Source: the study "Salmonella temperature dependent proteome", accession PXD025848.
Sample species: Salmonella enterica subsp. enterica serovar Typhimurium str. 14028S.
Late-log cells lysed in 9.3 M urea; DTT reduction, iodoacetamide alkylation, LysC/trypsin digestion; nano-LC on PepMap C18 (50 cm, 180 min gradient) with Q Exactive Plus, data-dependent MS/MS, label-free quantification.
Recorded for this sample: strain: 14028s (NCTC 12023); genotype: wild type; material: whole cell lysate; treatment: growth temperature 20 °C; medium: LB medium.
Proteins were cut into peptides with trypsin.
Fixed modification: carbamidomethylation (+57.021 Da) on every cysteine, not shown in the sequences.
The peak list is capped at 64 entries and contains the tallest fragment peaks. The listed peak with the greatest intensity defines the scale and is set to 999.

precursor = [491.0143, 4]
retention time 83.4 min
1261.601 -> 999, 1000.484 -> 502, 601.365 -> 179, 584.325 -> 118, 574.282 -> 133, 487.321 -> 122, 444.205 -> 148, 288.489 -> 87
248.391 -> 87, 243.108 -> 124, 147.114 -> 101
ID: KPGMDRSDLFNVNAGIVK, probability 90%
Formula: C85H141N25O26S
Calculated mass: 1960.0200 Da
Matched intensity: 89%
Cleavages seen: 7 of 17
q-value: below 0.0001
Residues whose order the peaks leave open: K1-D8, A14-V17
Peak annotations: 147.114 y1, 243.108 internal NAG, 444.205 b8(2+), 487.321 y5, 574.282 b10(2+), 601.365 y6, 1000.484 b9, 1261.601 b11